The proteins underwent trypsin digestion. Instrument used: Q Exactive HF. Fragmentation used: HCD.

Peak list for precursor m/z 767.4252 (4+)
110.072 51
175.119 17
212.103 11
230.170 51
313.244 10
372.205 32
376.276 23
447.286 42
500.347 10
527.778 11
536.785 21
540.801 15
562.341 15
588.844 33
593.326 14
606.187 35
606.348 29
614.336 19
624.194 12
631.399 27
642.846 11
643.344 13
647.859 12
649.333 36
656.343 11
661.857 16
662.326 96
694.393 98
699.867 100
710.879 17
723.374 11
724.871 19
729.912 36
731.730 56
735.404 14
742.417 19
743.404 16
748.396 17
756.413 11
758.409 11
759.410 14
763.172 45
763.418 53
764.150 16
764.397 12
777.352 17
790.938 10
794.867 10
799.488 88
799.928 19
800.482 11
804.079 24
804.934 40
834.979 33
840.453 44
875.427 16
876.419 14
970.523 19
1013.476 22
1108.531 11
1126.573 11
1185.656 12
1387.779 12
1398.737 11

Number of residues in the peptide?
Residue count: 19.

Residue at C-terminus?
Lysine, written K.

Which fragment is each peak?
699.867 (b8++), 694.393 (y8++), 763.418 (precursor-NH3++++ isotope), 230.170 (whole tag), 763.172 (precursor-NH3++++), 840.453 (b11++), 447.286 (y3++), 804.934 (b10++), 729.912 (y9++), 834.979 (y11++), 588.844 (y6++), 376.276 (y1), 614.336 (b6++), 748.396 (b9++), 540.801 (b5++), 643.344 (b7++ isotope), 1387.779 (y8), 642.846 (b7++), 1398.737 (b8)

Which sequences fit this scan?
1) [TMT6plex]-C[Carbamidomethyl]K[TMT6plex]EGFFGNPLAPNPADK[TMT6plex]C[Carbamidomethyl]K[TMT6plex] [very high]

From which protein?
Laminin subunit gamma-1 (Lamc1, F1MAA7), residues 862 to 880.

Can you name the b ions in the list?
b5, b6, b7, b8, b9, b10 and b11.

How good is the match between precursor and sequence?
m/z (calc) = 767.4223; error = +3.7 ppm.